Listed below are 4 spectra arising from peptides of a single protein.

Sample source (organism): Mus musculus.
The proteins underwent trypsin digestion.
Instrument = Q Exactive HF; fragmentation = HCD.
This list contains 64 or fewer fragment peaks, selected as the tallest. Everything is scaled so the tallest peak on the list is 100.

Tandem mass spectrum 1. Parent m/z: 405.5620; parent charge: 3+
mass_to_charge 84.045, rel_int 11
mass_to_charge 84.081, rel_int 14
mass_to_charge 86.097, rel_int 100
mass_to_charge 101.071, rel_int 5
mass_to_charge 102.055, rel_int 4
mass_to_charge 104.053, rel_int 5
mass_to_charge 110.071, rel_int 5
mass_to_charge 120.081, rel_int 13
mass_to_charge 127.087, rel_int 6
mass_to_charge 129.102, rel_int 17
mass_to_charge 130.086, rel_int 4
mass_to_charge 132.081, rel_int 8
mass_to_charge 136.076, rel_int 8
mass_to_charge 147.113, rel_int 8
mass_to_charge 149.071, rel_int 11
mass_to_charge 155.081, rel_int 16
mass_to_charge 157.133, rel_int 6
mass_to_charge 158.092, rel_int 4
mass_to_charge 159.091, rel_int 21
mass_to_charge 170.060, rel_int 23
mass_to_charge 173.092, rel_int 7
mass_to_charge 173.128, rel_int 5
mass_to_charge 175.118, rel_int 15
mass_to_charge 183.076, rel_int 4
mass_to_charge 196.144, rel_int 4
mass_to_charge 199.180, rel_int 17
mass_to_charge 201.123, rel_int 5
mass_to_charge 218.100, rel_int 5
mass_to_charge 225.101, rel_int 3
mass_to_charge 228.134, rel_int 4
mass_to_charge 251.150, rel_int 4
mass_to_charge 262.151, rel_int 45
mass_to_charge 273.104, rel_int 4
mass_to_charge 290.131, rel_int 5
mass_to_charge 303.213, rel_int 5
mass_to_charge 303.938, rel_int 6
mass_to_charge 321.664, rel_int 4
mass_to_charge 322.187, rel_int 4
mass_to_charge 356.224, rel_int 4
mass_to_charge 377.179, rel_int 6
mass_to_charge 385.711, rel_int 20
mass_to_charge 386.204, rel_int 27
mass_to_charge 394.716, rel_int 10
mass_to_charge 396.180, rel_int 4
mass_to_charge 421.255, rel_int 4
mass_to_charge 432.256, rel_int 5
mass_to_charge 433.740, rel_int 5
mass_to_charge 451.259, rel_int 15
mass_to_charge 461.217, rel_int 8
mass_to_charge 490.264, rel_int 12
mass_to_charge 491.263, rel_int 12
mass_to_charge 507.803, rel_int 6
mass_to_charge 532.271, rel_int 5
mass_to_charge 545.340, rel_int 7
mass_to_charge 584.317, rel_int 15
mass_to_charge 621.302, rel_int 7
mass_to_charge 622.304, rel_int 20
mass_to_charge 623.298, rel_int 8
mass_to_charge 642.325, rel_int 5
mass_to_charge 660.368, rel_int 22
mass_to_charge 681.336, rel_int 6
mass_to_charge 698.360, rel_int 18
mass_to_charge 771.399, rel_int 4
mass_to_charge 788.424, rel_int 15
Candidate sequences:
1) EALIQDLERK - confident, 99%
Assignments: 147.113 -> y_1, 303.213 -> y_2, 432.256 -> y_3, 545.340 -> y_4, 660.368 -> y_5, 788.424 -> y_6, 394.716 -> y_6 2+, 451.259 -> y_7 2+, 507.803 -> y_8 2+, 129.102 -> y_1-H2O, 130.086 -> y_1-NH3, 771.399 -> y_6-NH3, 385.711 -> y_6-H2O 2+, 386.204 -> y_6-NH3 2+, 183.076 -> b_2-H2O, 102.055 -> a_1, 173.092 -> a_2, 84.045 -> imm(E-H2O), 84.081 -> imm(K-NH3), 86.097 -> imm(L/I), 101.071 -> imm(Q)

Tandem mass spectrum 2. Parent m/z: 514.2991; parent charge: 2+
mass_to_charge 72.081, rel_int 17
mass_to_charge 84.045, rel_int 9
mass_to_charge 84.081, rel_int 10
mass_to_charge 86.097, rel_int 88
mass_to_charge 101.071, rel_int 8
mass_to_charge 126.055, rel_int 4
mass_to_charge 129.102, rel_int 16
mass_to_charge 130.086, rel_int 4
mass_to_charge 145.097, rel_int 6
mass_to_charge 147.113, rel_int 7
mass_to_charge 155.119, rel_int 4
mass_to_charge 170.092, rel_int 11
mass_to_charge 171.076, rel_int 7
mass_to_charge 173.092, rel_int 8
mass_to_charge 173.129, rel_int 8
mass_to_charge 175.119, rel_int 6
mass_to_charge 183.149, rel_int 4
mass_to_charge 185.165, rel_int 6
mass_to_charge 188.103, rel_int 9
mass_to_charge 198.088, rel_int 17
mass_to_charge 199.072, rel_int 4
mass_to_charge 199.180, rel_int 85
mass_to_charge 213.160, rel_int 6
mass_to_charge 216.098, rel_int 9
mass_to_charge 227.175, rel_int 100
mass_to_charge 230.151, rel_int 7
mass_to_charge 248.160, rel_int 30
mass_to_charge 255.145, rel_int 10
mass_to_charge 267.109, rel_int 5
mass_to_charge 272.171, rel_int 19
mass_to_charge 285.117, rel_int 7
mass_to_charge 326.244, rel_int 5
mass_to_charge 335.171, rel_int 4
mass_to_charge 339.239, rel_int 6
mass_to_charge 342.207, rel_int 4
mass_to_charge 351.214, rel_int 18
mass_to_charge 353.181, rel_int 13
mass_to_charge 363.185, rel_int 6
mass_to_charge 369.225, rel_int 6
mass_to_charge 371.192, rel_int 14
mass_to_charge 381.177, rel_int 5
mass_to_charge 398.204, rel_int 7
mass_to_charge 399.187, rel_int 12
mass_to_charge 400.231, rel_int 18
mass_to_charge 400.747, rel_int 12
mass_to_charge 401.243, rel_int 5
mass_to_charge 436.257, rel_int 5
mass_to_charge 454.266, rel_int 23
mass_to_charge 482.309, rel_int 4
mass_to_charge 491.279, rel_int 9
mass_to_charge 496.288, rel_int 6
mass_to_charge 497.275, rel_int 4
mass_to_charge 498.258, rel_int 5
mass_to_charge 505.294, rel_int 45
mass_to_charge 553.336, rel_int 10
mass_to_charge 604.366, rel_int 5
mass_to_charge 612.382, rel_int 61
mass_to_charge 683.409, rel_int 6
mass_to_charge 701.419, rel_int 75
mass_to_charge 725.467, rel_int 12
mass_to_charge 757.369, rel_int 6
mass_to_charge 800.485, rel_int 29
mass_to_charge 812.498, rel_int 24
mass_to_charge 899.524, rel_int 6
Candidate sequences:
1) QSSIVIQPR - confident, 99%
Assignments: 175.119 -> y_1, 272.171 -> y_2, 400.231 -> y_3, 612.382 -> y_5, 725.467 -> y_6, 812.498 -> y_7, 899.524 -> y_8, 216.098 -> b_2, 255.145 -> y_2-NH3, 496.288 -> y_4-NH3, 198.088 -> b_2-H2O, 199.072 -> b_2-NH3, 285.117 -> b_3-H2O, 398.204 -> b_4-H2O, 399.187 -> b_4-NH3, 497.275 -> b_5-H2O, 498.258 -> b_5-NH3, 101.071 -> a_1, 188.103 -> a_2, 505.294 -> prec-H2O 2+, 72.081 -> imm(V), 84.045 -> imm(Q-NH3), 86.097 -> imm(L/I)
Likely also present: IIVPLKDTK (2+, m/z 513.83): 147.113 -> y_1, 227.175 -> b_2, 248.160 -> y_2, 326.244 -> b_3, 363.185 -> y_3, 491.279 -> y_4, 604.366 -> y_5, 701.419 -> y_6, 800.485 -> y_7

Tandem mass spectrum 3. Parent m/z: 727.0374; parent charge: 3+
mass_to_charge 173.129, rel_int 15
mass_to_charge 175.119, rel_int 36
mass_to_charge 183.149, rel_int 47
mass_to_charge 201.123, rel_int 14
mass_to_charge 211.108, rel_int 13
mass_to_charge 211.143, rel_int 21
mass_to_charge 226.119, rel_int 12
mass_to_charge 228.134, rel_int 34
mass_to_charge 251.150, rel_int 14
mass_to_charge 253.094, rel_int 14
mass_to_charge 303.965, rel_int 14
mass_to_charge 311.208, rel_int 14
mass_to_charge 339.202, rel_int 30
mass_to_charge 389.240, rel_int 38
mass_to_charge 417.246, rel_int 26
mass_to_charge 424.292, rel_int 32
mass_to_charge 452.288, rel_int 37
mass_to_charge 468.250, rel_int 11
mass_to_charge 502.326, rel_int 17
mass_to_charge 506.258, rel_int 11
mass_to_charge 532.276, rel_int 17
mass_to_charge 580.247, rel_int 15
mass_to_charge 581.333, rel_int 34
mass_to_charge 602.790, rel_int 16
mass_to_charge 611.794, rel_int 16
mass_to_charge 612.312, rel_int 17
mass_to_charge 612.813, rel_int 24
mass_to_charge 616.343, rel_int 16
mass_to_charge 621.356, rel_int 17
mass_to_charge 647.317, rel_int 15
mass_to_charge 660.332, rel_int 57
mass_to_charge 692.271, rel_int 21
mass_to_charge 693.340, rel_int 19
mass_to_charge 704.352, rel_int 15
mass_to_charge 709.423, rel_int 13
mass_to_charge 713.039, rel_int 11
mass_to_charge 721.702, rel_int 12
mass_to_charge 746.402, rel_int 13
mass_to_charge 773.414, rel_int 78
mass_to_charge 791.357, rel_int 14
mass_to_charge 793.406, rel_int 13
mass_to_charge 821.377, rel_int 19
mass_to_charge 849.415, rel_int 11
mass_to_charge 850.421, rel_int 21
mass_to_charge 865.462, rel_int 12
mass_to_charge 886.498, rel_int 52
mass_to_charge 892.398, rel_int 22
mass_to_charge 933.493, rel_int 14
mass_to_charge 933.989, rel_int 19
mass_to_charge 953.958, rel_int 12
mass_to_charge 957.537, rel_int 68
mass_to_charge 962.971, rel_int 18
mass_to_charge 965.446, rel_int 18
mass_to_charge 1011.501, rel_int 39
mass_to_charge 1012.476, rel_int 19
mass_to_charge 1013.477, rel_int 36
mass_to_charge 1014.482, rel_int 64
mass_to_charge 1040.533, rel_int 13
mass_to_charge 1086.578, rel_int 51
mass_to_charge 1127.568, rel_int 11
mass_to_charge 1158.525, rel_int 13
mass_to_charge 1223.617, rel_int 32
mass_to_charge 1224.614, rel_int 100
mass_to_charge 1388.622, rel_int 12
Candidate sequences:
1) TPDHEIQGSKEALIQDLER - confident, 99%
Assignments: 175.119 -> y_1, 417.246 -> y_3, 532.276 -> y_4, 660.332 -> y_5, 773.414 -> y_6, 886.498 -> y_7, 957.537 -> y_8, 1086.578 -> y_9, 933.493 -> y_16 2+, 580.247 -> b_5, 821.377 -> b_7, 965.446 -> b_9, 611.794 -> b_11 2+, 647.317 -> b_12 2+, 602.790 -> b_11-H2O 2+, 933.989 -> y_16 2+ 13C

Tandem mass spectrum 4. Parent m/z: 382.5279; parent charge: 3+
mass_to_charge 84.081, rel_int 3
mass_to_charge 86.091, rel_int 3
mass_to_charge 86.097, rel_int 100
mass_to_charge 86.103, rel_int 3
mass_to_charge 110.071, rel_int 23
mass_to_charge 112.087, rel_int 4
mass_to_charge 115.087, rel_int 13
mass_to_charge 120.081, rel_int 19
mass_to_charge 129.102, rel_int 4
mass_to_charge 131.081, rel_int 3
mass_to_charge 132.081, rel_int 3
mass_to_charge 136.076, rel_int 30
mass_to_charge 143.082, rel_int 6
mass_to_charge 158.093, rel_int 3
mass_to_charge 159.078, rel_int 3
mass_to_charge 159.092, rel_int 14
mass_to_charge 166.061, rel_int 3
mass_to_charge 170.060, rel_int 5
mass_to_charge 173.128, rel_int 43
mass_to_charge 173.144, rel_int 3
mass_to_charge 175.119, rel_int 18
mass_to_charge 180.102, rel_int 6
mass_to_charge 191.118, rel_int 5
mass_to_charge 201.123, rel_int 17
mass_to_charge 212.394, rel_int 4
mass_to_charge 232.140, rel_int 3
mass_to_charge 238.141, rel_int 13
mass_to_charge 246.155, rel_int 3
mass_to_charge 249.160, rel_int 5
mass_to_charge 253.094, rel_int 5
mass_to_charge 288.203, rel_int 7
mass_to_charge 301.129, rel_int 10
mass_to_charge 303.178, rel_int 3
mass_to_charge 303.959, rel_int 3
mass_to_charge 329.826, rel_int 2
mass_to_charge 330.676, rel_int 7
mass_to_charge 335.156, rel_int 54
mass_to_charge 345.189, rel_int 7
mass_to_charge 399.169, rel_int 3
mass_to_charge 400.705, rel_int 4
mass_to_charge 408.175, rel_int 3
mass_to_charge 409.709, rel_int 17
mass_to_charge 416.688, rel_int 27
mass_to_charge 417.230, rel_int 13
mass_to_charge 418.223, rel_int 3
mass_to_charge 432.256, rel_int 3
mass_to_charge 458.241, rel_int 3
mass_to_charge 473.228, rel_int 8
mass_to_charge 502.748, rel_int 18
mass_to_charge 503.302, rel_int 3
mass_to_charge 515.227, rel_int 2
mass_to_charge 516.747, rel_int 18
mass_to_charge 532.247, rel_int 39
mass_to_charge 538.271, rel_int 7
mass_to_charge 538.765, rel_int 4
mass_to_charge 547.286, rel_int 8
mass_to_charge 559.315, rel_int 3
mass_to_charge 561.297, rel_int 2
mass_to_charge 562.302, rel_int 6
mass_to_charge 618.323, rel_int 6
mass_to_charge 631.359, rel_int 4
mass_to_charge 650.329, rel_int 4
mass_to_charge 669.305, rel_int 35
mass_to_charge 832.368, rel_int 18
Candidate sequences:
1) ISLYHDNAGR - confident, 99%
Assignments: 175.119 -> y_1, 232.140 -> y_2, 303.178 -> y_3, 532.247 -> y_5, 669.305 -> y_6, 335.156 -> y_6 2+, 832.368 -> y_7, 416.688 -> y_7 2+, 473.228 -> y_8 2+, 516.747 -> y_9 2+, 201.123 -> b_2, 158.093 -> y_1-NH3, 408.175 -> y_7-NH3 2+, 173.128 -> a_2, 253.094 -> int HD, 301.129 -> int YH, 86.097 -> imm(L/I), 110.071 -> imm(H), 112.087 -> imm(R-NH3), 136.076 -> imm(Y)

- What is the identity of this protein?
  Myotilin (Myot, Q9JIF9).

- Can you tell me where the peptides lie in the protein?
  QSSIVIQPR (37-45), TPDHEIQGSKEALIQDLER (144-162), EALIQDLERK (154-163), ISLYHDNAGR (394-403).

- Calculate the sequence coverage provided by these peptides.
  The covered part amounts to 39 of 496 residues (8%).